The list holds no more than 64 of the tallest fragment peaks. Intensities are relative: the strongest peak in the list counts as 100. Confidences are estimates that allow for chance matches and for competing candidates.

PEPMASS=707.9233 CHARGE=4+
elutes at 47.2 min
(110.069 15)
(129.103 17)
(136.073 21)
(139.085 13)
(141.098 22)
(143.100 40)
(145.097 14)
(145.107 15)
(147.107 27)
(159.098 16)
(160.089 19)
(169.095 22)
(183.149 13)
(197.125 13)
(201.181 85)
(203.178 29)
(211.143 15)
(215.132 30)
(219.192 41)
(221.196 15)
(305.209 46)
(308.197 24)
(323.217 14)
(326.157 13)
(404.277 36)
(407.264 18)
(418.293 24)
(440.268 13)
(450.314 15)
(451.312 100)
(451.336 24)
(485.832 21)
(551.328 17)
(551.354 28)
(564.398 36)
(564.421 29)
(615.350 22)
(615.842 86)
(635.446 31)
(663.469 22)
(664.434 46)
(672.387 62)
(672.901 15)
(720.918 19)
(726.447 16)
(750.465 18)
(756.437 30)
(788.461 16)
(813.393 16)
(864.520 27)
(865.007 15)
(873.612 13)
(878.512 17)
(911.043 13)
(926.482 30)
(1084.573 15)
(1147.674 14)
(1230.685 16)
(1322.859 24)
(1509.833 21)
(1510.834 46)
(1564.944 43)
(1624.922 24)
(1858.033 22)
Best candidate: (itraq8)-VFLPK(itraq8)EELYMPPLVIK(itraq8)
Chance of being right: 0.90
Modified residues: an iTRAQ 8-plex tag on the N-terminus, an iTRAQ 8-plex tag on K5 and an iTRAQ 8-plex tag on K16 | Elemental formula: C115[13C]21H222N27[15N]3O31S | Theoretical neutral mass: 2827.7054 Da | Precursor error: -14.6 ppm | Share of listed intensity explained: 28% | Bonds covered: 11 of 15 | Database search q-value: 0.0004 | Source protein: Myoferlin (Myof, Q69ZN7) | Protein positions: 1348-1363 | Protein's organism: Mus musculus | Observed mass: 2827.664 Da | Order not fixed by the main ion series: P4-E7, P12-L13
Matched peaks:
(110.069 15) ?
(129.103 17) ?
(136.073 21) ?
(139.085 13) ?
(141.098 22) ?
(143.100 40) ?
(145.097 14) ?
(145.107 15) ?
(147.107 27) ?
(159.098 16) ?
(160.089 19) ?
(169.095 22) ?
(183.149 13) ?
(197.125 13) ?
(201.181 85) ?
(203.178 29) ?
(211.143 15) ?
(215.132 30) ?
(219.192 41) ?
(221.196 15) ?
(305.209 46) whole tag
(308.197 24) internal PPL
(323.217 14) ?
(326.157 13) ?
(404.277 36) b1+
(407.264 18) internal PPLV
(418.293 24) ?
(440.268 13) ?
(450.314 15) ?
(451.312 100) y1+
(451.336 24) ?
(485.832 21) y6++
(551.328 17) ?
(551.354 28) b2+
(564.398 36) y2+
(564.421 29) ?
(615.350 22) ?
(615.842 86) ?
(635.446 31) ?
(663.469 22) y3+
(664.434 46) b3+
(672.387 62) ?
(672.901 15) ?
(720.918 19) ?
(726.447 16) b7++
(750.465 18) ?
(756.437 30) ?
(788.461 16) ?
(813.393 16) ?
(864.520 27) b9++
(865.007 15) ?
(873.612 13) y5+
(878.512 17) ?
(911.043 13) ?
(926.482 30) ?
(1084.573 15) ?
(1147.674 14) ?
(1230.685 16) ?
(1322.859 24) ?
(1509.833 21) ?
(1510.834 46) ?
(1564.944 43) b8+
(1624.922 24) ?
(1858.033 22) ?

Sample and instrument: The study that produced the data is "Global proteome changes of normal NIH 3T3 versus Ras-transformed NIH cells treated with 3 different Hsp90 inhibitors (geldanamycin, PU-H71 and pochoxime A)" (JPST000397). Sample: Mus musculus. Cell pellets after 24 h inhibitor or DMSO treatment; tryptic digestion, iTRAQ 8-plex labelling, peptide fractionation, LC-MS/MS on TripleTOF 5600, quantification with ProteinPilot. Sample conditions: material: cultured fibroblast cells; time: 24 h treatment; medium: DMEM with 10% fetal bovine serum; mixed in run: normal NIH-3T3 and Ras-transformed NIH-3T3 cells treated with vehicle (DMSO), geldanamycin, PU-H71 or pochoxime A. The protease here was trypsin. MS instrument: TripleTOF 5600.